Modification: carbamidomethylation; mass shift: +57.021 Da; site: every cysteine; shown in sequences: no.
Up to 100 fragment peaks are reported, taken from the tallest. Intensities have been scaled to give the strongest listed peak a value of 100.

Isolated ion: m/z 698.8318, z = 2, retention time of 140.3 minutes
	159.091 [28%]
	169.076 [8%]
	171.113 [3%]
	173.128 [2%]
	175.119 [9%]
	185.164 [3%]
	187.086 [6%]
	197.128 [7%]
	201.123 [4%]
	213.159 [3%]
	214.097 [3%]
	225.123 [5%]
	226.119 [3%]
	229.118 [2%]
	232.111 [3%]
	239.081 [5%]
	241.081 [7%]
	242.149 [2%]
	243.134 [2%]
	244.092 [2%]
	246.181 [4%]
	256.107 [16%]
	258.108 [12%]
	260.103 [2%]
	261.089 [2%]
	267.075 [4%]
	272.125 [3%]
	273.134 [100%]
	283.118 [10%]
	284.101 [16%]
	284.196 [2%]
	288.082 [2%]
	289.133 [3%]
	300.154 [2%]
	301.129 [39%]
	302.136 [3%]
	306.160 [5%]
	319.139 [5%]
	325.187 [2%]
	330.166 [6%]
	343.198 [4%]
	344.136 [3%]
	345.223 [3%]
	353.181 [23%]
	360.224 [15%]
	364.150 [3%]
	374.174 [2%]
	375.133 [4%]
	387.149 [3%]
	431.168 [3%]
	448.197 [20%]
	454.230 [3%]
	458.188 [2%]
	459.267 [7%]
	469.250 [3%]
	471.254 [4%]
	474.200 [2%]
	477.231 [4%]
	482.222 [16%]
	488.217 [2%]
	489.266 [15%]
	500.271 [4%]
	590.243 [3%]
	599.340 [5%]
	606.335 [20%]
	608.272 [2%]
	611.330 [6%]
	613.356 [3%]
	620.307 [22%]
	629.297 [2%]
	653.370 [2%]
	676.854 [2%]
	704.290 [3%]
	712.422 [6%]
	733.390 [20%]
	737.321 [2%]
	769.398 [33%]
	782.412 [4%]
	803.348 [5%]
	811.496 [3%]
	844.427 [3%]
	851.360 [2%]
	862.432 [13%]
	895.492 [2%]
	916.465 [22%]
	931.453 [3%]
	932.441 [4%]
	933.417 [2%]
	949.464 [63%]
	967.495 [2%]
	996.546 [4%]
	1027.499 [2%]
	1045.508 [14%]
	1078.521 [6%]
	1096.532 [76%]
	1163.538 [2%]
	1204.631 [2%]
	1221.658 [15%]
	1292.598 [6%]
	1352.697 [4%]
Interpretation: NWFSELMENVK
How sure: secure, 99%
Also possible: none
Modified residues: none
Chemical formula: C63H93N15O19S
Explained intensity: 57%
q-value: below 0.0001
Protein: Hydrogenase large subunit (mbhL2, O67092)
Residues: 438-448
Order not fixed by the main ion series: N1-W2, V10-K11
Annotation: 273.134 a2, 1096.532 y9, 949.464 y8, 301.129 b2, 159.091 imm W, 620.307 y5, 448.197 b3, 733.390 y6, 284.101 b2-NH3, 489.266 y4, 360.224 y3, 862.432 y7, 283.118 b2-H2O, 330.166 int(SEL), 1078.521 y9-H2O, 225.123 int(EL-H2O), 343.198 y3-NH3, 471.254 y4-H2O, 375.133 int(MEN), 477.231 int(FSEL), 932.441 y8-NH3, 246.181 y2, 844.427 y7-H2O, 364.150 int(FSE), 431.168 b3-NH3, 931.453 y8-H2O, 374.174 int(ELM), 474.200 int(MENV), 261.089 int(ME), 488.217 int(LMEN), 244.092 int(EN), 243.134 int(EL)

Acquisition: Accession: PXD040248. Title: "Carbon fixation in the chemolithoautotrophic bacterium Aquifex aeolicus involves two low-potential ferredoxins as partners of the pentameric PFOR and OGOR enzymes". The sample derives from Aquifex aeolicus. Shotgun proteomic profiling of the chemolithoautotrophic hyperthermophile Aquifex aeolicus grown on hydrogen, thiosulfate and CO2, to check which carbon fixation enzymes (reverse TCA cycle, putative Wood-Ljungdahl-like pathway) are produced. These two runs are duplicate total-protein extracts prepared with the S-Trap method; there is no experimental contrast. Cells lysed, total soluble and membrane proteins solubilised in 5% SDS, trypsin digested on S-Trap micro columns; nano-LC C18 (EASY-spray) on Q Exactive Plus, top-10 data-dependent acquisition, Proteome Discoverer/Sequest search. Peptides were produced with trypsin as the protease. Fragment ions were generated by HCD.